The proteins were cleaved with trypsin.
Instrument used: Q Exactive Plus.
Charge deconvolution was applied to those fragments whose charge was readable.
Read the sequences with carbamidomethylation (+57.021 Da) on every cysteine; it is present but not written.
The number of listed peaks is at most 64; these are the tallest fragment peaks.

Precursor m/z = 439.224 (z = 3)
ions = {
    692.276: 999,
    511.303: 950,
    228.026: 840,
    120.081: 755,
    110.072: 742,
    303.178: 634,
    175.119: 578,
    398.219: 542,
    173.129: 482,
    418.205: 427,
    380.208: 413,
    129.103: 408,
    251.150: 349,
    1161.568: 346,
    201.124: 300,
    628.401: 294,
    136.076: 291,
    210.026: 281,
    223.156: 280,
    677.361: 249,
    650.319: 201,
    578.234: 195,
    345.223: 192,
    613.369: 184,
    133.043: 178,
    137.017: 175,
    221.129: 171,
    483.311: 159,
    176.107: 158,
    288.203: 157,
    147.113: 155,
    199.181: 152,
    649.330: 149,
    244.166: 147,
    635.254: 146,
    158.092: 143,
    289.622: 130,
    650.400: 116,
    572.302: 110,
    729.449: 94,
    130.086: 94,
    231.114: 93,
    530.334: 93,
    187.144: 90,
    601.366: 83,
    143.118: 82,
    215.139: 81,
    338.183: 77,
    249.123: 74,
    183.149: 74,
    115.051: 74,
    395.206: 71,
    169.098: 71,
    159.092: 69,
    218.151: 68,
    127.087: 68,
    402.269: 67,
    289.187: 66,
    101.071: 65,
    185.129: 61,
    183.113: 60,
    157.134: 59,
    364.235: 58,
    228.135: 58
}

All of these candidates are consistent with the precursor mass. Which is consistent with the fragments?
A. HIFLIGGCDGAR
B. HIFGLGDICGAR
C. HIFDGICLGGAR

Candidate A. Matched b and y ion counts: 10 for A, 4 for B and 4 for C.

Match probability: 0.99
Peak assignments:
immonium H	110.072
int GG	115.051
immonium F	120.081
immonium C(cam)	133.043
y(1)-NH3+	158.092
y(1)+	175.119
a(2)+	223.156
int IGG	228.135
b(2)+	251.150
y(5)++	289.622
y(3)+	303.178
b(3)-H2O+	380.208
b(3)+	398.219
y(4)+	418.205
a(4)+	483.311
b(4)+	511.303
y(5)+	578.234
y(6)+	635.254
y(7)+	692.276
y(11)-NH3+	1161.568